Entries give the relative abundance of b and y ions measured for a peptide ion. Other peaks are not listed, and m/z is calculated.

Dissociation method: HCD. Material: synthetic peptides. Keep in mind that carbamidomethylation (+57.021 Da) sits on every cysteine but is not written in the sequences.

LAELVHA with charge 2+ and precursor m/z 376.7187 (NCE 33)
ion 227.1139: 100 [y2]
ion 314.1711: 22 [b3]
ion 326.1823: 13 [y3]
ion 185.1284: 12 [b2]
ion 639.3461: 12 [y6]
ion 568.3090: 8 [y5]
ion 439.2664: 6 [y4]

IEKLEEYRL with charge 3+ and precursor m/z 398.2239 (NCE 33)
ion 822.4356: 100 [y6]
ion 709.3515: 93 [y5]
ion 451.2664: 39 [y3]
ion 580.3090: 36 [y4]
ion 371.2289: 12 [b3]
ion 475.7689: 11 [y7^2]
ion 531.2849: 10 [b8^2]
ion 243.1339: 7 [b2]
ion 288.2030: 6 [y2]
ion 540.2902: 3 [y8^2]
ion 132.1019: 1 [y1]
ion 950.5306: 1 [y7]

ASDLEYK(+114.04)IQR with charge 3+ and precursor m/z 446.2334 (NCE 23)
ion 633.3279: 100 [y9^2]
ion 589.8118: 92 [y8^2]
ion 416.2616: 67 [y3]
ion 303.1775: 40 [y2]
ion 821.4628: 40 [y5]
ion 411.2350: 39 [y5^2]
ion 532.2984: 38 [y7^2]
ion 159.0764: 35 [b2]
ion 658.3995: 26 [y4]
ion 950.5054: 26 [y6]
ion 175.1190: 22 [y1]
ion 475.7563: 22 [y6^2]
ion 329.7034: 17 [y4^2]
ion 274.1034: 16 [b3]
ion 516.2300: 10 [b5]
ion 679.2933: 8 [b6]
ion 387.1874: 6 [b4]
ion 921.4312: 6 [b7]
ion 581.7906: 5 [b9^2]
ion 461.2193: 4 [b7^2]
ion 208.6344: 2 [y3^2]
ion 1034.5153: 1 [b8]
ion 1063.5895: 1 [y7]

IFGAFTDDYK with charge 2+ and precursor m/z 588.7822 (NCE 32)
ion 916.4047: 100 [y8]
ion 310.1761: 28 [y2]
ion 788.3461: 26 [y6]
ion 261.1598: 24 [b2]
ion 1063.4731: 24 [y9]
ion 318.1812: 20 [b3]
ion 425.2031: 18 [y3]
ion 641.2777: 16 [y5]
ion 859.3832: 12 [y7]
ion 540.2300: 9 [y4]
ion 147.1128: 5 [y1]

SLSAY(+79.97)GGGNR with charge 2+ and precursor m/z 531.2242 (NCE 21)
ion 431.1662: 100 [y8^2]
ion 861.3251: 61 [y8]
ion 201.1234: 27 [b2]
ion 703.2559: 18 [y6]
ion 774.2930: 18 [y7]
ion 460.2263: 14 [y5]
ion 288.1554: 10 [b3]
ion 387.6501: 5 [y7^2]
ion 602.2222: 5 [b5]
ion 487.7082: 4 [y9^2]
ion 359.1925: 2 [b4]
ion 403.2048: 2 [y4]
ion 175.1190: 1 [y1]
ion 289.1619: 1 [y2]
ion 346.1833: 1 [y3]

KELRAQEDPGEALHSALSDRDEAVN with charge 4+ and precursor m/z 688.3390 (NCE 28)
ion 840.4089: 100 [b23^3]
ion 133.0608: 67 [y1]
ion 485.7513: 67 [b8^2]
ion 662.8282: 48 [b12^2]
ion 719.3702: 45 [b13^2]
ion 873.4317: 45 [b24^3]
ion 874.7512: 42 [y24^3]
ion 890.9266: 39 [y17^2]
ion 578.2919: 33 [b16^3]
ion 525.6022: 30 [b14^3]
ion 554.6129: 30 [b15^3]
ion 627.3097: 24 [b11^2]
ion 657.3077: 24 [y12^2]
ion 970.4952: 24 [b8]
ion 1176.5491: 24 [y11]
ion 816.7299: 21 [b22^3]
ion 842.4003: 21 [y16^2]
ion 831.4157: 18 [b15^2]
ion 905.3959: 18 [y8]
ion 831.7370: 15 [y23^3]
ion 866.9343: 15 [b16^2]
ion 1018.4800: 15 [y9]
ion 1089.5171: 12 [y10]
ion 542.9288: 9 [y15^3]
ion 683.3396: 9 [b19^3]
ion 232.1292: 6 [y2]
ion 428.2378: 6 [b7^2]
ion 534.2776: 6 [b9^2]
ion 562.7884: 6 [b10^2]
ion 615.9866: 6 [b17^3]
ion 703.3369: 6 [y6]
ion 773.7156: 6 [b21^3]
ion 787.8997: 6 [b14^2]
ion 948.4401: 6 [y18^2]
ion 1260.1096: 6 [b23^2]
ion 735.3734: 3 [b20^3]
ion 855.4683: 3 [b7]

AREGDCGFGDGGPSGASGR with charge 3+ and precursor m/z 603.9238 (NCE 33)
ion 631.3158: 100 [y7]
ion 746.2886: 78 [b7]
ion 316.1616: 77 [y7^2]
ion 534.2631: 66 [y6]
ion 745.3588: 61 [y9]
ion 447.2310: 58 [y5]
ion 917.4072: 46 [y11]
ion 688.3373: 32 [y8]
ion 529.2365: 30 [b5]
ion 893.3571: 26 [b8]
ion 1179.4484: 25 [b12]
ion 860.3857: 21 [y10]
ion 1065.4054: 19 [b10]
ion 319.1725: 15 [y3]
ion 390.2096: 15 [y4]
ion 950.3785: 13 [b9]
ion 1122.4269: 11 [b11]
ion 344.6723: 10 [y8^2]
ion 689.2672: 10 [b6]
ion 175.1190: 6 [y1]
ion 232.1404: 6 [y2]
ion 373.6479: 5 [b7^2]
ion 228.1455: 4 [b2]
ion 373.1830: 3 [y9^2]
ion 475.6929: 3 [b9^2]
ion 414.2096: 2 [b4]
ion 430.6965: 2 [y10^2]
ion 1064.4756: 2 [y12]
ion 357.1881: 1 [b3]
ion 459.2072: 1 [y11^2]
ion 533.2064: 1 [b10^2]

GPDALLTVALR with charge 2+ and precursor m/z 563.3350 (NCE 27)
ion 672.4403: 100 [y6]
ion 559.3562: 73 [y5]
ion 785.5244: 42 [y7]
ion 270.1085: 33 [b3]
ion 341.1456: 30 [b4]
ion 454.2296: 29 [b5]
ion 458.3085: 18 [y4]
ion 971.5884: 16 [y9]
ion 856.5615: 15 [y8]
ion 359.2401: 13 [y3]
ion 567.3137: 13 [b6]
ion 155.0815: 10 [b2]
ion 534.8242: 7 [y10^2]
ion 175.1190: 6 [y1]
ion 288.2030: 5 [y2]
ion 668.3614: 3 [b7]